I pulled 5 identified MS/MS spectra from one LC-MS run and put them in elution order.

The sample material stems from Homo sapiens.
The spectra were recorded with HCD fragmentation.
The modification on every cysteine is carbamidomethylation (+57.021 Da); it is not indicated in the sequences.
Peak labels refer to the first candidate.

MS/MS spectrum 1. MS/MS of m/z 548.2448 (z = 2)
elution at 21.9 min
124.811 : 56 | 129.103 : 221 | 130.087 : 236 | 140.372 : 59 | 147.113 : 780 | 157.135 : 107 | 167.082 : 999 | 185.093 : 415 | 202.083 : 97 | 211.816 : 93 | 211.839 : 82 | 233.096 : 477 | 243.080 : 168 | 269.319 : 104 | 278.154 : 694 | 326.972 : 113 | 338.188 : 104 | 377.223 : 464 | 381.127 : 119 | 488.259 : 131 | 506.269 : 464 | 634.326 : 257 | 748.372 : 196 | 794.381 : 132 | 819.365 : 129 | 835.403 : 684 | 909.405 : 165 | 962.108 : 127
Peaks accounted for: 147.113 y(1) +K, 278.154 y(2) +M, 377.223 y(3) +V, 506.269 y(4) +E, 634.326 y(5) +Q, 748.372 y(6) +N, 835.403 y(7) +S, 129.103 y(1)-H2O, 130.087 y(1)-NH3, 488.259 y(4)-H2O, 243.080 b(2)-H2O, 233.096 a(2), 202.083 SN internal
Candidates, best first: {"EMSNQEVMK": "99%"}
Calculated monoisotopic mass: 1094.4736 Da; Precursor mass error: +1.3 ppm; Bonds covered: 7 of 8

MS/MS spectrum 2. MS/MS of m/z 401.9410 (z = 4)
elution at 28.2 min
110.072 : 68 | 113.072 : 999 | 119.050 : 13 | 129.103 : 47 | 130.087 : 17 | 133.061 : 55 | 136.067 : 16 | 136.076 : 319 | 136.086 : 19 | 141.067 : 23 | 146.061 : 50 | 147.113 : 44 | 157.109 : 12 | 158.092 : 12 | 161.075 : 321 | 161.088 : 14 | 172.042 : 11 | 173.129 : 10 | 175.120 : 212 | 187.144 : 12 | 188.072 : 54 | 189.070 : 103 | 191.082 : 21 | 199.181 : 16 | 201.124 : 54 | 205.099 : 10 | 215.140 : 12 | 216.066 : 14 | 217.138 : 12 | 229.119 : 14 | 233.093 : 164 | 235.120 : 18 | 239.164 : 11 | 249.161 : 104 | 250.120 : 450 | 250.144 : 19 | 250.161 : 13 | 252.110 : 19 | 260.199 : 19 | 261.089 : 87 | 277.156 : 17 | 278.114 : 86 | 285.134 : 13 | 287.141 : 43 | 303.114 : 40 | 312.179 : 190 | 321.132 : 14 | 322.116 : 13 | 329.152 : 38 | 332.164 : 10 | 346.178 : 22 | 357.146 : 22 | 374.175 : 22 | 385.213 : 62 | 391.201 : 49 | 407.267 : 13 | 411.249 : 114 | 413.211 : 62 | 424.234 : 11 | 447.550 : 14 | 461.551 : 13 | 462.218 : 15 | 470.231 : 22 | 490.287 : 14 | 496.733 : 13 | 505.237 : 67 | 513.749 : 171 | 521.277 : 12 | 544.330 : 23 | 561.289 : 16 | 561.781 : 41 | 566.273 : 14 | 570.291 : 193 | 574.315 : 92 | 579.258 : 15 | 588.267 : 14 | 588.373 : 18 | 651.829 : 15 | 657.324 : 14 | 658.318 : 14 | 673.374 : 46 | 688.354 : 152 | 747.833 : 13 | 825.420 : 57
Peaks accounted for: 175.120 y(1) +R, 312.179 y(2) +H, 411.249 y(3) +V, 574.315 y(4) +Y, 688.354 y(5) +N, 825.420 y(6) +H, 413.211 y(6)(2+), 470.231 y(7)(2+) +N, 513.749 y(8)(2+) +S, 570.291 y(9)(2+) +L, 651.829 y(10)(2+) +Y, 189.070 b(2) +GM, 303.114 b(3) +N, 579.258 b(5) +YL, 157.109 y(1)-H2O, 158.092 y(1)-NH3, 505.237 y(8)-NH3(2+), 561.289 y(9)-H2O(2+), 561.781 y(9)-NH3(2+), 161.075 a(2), 173.129 LS-CO internal, 201.124 LS internal, 249.161 YL-CO internal, 250.120 NY-CO internal, 252.110 NH internal, 277.156 YL internal, 278.114 NY internal, 391.201 NYL internal, 110.072 immonium H, 136.076 immonium Y
Candidates, best first: {"GMNYLSNHNYVHR": "99%"}
Calculated monoisotopic mass: 1603.7314 Da; Precursor mass error: +2.2 ppm; Bonds covered: 11 of 12

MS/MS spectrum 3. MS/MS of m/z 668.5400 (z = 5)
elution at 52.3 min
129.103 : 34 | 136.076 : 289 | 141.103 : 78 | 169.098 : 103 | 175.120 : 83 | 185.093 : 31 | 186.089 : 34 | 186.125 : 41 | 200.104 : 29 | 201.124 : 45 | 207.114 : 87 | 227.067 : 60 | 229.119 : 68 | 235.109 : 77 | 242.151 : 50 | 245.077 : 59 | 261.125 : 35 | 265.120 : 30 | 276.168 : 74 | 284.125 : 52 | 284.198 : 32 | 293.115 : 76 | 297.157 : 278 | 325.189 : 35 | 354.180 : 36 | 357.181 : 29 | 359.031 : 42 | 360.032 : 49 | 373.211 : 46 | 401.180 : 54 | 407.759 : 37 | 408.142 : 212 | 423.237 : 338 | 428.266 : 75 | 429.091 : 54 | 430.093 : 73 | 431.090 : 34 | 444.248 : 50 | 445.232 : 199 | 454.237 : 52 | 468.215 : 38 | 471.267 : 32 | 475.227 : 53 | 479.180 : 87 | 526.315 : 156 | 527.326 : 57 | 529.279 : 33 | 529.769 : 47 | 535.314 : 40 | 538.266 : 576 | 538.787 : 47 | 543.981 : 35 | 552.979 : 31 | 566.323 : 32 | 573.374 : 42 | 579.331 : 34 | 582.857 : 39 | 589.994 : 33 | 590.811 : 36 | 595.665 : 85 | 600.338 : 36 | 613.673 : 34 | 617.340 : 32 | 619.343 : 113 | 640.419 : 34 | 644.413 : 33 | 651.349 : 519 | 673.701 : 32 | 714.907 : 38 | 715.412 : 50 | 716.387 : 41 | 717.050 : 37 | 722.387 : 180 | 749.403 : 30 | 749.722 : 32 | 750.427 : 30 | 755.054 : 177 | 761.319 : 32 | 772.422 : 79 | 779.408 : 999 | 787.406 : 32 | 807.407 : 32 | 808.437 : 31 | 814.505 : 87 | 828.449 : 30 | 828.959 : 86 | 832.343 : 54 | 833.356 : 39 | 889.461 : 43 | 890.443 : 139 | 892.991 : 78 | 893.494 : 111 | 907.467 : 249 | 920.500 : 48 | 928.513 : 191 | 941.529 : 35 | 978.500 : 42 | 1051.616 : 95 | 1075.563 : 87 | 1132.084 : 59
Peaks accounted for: 175.120 y(1) +R, 276.168 y(2) +T, 423.237 y(3) +F, 538.266 y(4) +D, 651.349 y(5) +L, 722.387 y(6) +A, 779.408 y(7) +G, 907.467 y(8) +Q, 454.237 y(8)(2+), 978.500 y(9) +A, 1075.563 y(10) +P, 401.180 b(3) +RED, 529.279 b(4) +K, 941.529 b(7) +LWL, 471.267 b(7)(2+), 535.314 b(8)(2+) +K, 714.907 b(11)(2+) +PYV, 772.422 b(12)(2+) +D, 828.959 b(13)(2+) +L, 552.979 b(13)(3+), 892.991 b(14)(2+) +Q, 595.665 b(14)(3+), 928.513 b(15)(2+) +A, 619.343 b(15)(3+), 673.701 b(16)(3+) +Y, 1132.084 b(18)(2+) +ED, 755.054 b(18)(3+), 787.406 b(19)(3+) +P, 261.125 y(4)-NH3(2+), 889.461 y(8)-H2O, 890.443 y(8)-NH3, 445.232 y(8)-H2O(2+), 529.769 y(10)-NH3(2+), 1051.616 b(8)-H2O, 526.315 b(8)-H2O(2+), 141.103 PA-CO internal, 169.098 PA internal, 186.089 QG internal, 200.104 QA internal, 201.124 DL-CO internal, 207.114 AY-CO internal, 227.067 ED-H2O internal, 229.119 DL internal, 235.109 AY internal, 242.151 LQ internal, 245.077 ED internal, 265.120 YE-CO internal, 284.125 DPA internal, 293.115 YE internal, 297.157 PAQ internal, 354.180 PAQG internal, 357.181 DLQ internal, 408.142 YED internal, 428.266 KLW internal, 479.180 AYED internal, 136.076 immonium Y, 715.412 b(11)(2+) M+1, 893.494 b(14)(2+) M+1
Candidates, best first: {"REDKLWLKPYVDLQAYEDPAQGALDFTR isolated at M+1": "90%"}
Calculated monoisotopic mass: 3336.6779 Da; Bonds covered: 20 of 27

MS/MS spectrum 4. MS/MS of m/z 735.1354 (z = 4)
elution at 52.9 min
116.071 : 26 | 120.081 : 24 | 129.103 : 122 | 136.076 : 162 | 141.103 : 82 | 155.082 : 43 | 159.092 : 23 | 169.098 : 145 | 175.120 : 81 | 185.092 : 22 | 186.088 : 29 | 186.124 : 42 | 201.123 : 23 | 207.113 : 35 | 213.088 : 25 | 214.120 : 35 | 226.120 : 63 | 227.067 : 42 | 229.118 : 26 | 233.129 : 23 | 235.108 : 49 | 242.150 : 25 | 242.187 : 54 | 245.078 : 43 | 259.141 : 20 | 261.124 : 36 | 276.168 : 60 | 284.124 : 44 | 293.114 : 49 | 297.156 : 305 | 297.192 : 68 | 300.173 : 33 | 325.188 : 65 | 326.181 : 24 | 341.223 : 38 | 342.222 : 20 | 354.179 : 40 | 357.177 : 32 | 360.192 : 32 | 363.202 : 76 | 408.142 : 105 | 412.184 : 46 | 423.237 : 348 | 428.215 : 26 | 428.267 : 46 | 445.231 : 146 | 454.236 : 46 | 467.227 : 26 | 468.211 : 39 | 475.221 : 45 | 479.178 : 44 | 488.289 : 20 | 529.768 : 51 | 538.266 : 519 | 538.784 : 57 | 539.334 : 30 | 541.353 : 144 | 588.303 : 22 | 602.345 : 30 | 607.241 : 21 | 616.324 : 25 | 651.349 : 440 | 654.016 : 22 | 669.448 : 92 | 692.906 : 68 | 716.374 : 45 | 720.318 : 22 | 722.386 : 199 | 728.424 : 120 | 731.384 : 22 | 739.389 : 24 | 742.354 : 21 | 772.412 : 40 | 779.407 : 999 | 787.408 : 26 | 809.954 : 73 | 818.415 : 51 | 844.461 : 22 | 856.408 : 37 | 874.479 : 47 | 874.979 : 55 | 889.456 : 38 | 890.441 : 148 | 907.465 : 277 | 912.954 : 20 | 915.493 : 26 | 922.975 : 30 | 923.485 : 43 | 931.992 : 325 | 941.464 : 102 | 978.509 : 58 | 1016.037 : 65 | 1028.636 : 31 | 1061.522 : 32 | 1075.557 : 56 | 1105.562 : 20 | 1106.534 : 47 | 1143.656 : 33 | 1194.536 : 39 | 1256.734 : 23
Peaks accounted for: 175.120 y(1) +R, 276.168 y(2) +T, 423.237 y(3) +F, 538.266 y(4) +D, 651.349 y(5) +L, 326.181 y(5)(2+), 722.386 y(6) +A, 779.407 y(7) +G, 907.465 y(8) +Q, 454.236 y(8)(2+), 978.509 y(9) +A, 1075.557 y(10) +P, 242.187 b(2) +KL, 428.267 b(3) +W, 541.353 b(4) +L, 669.448 b(5) +K, 1028.636 b(8) +PYV, 1143.656 b(9) +D, 1256.734 b(10) +L, 692.906 b(11)(2+) +Q, 728.424 b(12)(2+) +A, 809.954 b(13)(2+) +Y, 874.479 b(14)(2+) +E, 931.992 b(15)(2+) +D, 654.016 b(16)(3+) +P, 1016.037 b(17)(2+) +A, 739.389 b(19)(3+) +QG, 259.141 y(2)-NH3, 261.124 y(4)-NH3(2+), 889.456 y(8)-H2O, 890.441 y(8)-NH3, 445.231 y(8)-H2O(2+), 529.768 y(10)-NH3(2+), 923.485 b(15)-NH3(2+), 141.103 PA-CO internal, 169.098 PA internal, 185.092 DP-CO internal, 186.088 QG internal, 201.123 DL-CO internal, 207.113 AY-CO internal, 213.088 DP internal, 227.067 ED-H2O internal, 229.118 DL internal, 235.108 AY internal, 242.150 LQ internal, 245.078 ED internal, 284.124 DPA internal, 293.114 YE internal, 297.156 PAQ internal, 300.173 LW internal, 354.179 PAQG internal, 357.177 DLQ internal, 360.192 PYV internal, 408.142 YED internal, 412.184 DPAQ internal, 428.215 DLQA internal, 475.221 PYVD internal, 479.178 AYED internal, 488.289 KPYV internal, 588.303 PYVDL internal, 120.081 immonium F, 136.076 immonium Y, 159.092 immonium W, 874.979 b(14)(2+) M+1
Candidates, best first: {"KLWLKPYVDLQAYEDPAQGALDFTR": "99%"}
Calculated monoisotopic mass: 2936.5072 Da; Precursor mass error: +1.8 ppm; Bonds covered: 21 of 24

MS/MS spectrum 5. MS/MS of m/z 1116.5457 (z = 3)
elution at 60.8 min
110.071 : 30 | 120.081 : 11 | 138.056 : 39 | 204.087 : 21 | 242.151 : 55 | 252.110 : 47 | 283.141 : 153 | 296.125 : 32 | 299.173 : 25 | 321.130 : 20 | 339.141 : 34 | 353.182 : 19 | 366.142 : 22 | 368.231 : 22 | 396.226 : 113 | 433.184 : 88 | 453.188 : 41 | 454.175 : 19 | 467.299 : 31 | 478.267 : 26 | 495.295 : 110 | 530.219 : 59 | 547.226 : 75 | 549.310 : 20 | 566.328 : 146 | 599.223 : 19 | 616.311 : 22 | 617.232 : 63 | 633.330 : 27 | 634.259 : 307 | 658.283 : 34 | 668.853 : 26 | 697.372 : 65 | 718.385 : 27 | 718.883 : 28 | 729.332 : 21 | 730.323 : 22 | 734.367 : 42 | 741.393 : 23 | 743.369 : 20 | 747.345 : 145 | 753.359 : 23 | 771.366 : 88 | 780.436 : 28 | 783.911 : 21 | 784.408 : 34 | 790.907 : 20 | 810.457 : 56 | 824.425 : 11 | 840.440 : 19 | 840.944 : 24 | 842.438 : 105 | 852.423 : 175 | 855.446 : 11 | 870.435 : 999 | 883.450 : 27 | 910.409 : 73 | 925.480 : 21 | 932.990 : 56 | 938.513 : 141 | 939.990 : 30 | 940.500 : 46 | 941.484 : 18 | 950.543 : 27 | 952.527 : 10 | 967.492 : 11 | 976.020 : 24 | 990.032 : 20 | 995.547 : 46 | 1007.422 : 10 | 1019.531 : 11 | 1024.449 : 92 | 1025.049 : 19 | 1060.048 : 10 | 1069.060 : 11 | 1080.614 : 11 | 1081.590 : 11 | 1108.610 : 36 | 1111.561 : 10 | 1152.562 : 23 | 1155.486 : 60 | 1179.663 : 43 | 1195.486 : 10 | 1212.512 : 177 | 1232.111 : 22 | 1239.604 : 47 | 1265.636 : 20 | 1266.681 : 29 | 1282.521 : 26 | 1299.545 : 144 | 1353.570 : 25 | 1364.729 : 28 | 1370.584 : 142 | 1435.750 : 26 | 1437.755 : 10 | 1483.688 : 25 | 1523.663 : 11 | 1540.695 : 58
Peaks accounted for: 296.125 y(2) +NY, 433.184 y(3) +H, 547.226 y(4) +N, 634.259 y(5) +S, 747.345 y(6) +L, 910.409 y(7) +Y, 1024.449 y(8) +N, 1155.486 y(9) +M, 1212.512 y(10) +G, 1299.545 y(11) +S, 1370.584 y(12) +A, 1483.688 y(13) +I, 1540.695 y(14) +G, 1239.604 y(23)(2+), 530.219 b(4), 658.283 b(5) +Q, 771.366 b(6) +L, 870.435 b(7) +V, 967.492 b(8) +P, 1152.562 b(10) +GQ, 1265.636 b(11) +L, 633.330 b(11)(2+), 1364.729 b(12) +V, 1435.750 b(13) +A, 718.385 b(13)(2+), 783.911 b(14)(2+) +M, 840.440 b(15)(2+) +L, 932.990 b(17)(2+) +QG, 1025.049 b(19)(2+) +IA, 617.232 y(5)-NH3, 729.332 y(6)-H2O, 730.323 y(6)-NH3, 1007.422 y(8)-NH3, 1195.486 y(10)-NH3, 1282.521 y(11)-NH3, 1353.570 y(12)-NH3, 1523.663 y(14)-NH3, 321.130 b(5)-NH3(2+), 753.359 b(6)-H2O, 852.423 b(7)-H2O, 1060.048 b(20)-NH3(2+), 743.369 a(6), 842.438 a(7), 242.151 QL internal, 252.110 NH internal, 283.141 PGQ internal, 299.173 GQL internal, 339.141 SNH internal, 396.226 PGQL internal, 453.188 SNHN internal, 495.295 PGQLV internal, 566.328 PGQLVA internal, 110.071 immonium H, 718.883 b(13)(2+) M+1, 784.408 b(14)(2+) M+1, 840.944 b(15)(2+) M+1
Candidates, best first: {"EREDQLVPGQLVAMLQGIASGMNYLSNHNY": "99%"}
Calculated monoisotopic mass: 3346.6074 Da; Precursor mass error: +2.3 ppm; Bonds covered: 24 of 29